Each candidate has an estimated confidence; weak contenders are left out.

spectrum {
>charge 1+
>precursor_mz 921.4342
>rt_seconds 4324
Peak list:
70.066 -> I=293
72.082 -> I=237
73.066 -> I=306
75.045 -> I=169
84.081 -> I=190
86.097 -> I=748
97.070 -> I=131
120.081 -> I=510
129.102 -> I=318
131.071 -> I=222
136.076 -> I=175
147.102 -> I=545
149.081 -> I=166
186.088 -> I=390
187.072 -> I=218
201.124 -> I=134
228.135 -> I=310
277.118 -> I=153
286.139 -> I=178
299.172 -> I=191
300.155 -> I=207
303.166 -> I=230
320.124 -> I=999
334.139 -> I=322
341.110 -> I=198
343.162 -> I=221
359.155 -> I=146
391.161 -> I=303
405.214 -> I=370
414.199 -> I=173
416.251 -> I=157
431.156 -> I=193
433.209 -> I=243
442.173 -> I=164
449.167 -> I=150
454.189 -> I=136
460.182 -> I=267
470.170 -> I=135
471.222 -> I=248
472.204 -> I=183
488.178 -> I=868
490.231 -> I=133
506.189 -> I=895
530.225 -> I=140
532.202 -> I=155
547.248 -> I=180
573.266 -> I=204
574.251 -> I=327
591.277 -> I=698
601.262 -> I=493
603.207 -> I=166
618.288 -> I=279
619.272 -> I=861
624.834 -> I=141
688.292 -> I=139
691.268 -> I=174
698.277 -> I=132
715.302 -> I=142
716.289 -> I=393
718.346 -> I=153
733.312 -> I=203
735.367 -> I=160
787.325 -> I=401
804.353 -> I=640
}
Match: GEFGDINAV, 0.75 or GEFGDLNAV, 0.25
Measured neutral mass: 920.427 Da
Labelled peaks, taking the likeliest candidate:
72.082	imm. V
86.097	imm. L/I
120.081	imm. F
186.088	int(NA)
187.072	b(2)
228.135	int(IN)
277.118	int(EF)
286.139	int(GDI)
299.172	int(INA)
303.166	y(3)
320.124	int(FGD)
334.139	b(3)
343.162	int(DIN)
391.161	b(4)
414.199	int(DINA)
416.251	y(4)
433.209	int(FGDI)
449.167	int(EFGD)
488.178	b(5)-H2O
506.189	b(5)
591.277	a(6)
601.262	b(6)-H2O
619.272	b(6)
715.302	b(7)-H2O
716.289	b(7)-NH3
718.346	y(7)-NH3
733.312	b(7)
735.367	y(7)
787.325	b(8)-NH3
804.353	b(8)

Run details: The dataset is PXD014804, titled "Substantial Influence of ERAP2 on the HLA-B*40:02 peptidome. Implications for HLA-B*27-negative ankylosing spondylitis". Sample species: Homo sapiens. Experimental condition: strain: HMy2.C1R transfected with HLA-B*40:02; material: B lymphoblastoid cells; extract: HLA class I-bound peptides (W6/32 immunoaffinity, acid elution). These peptides were analyzed without prior protease digestion. Acquisition: HCD on Q Exactive.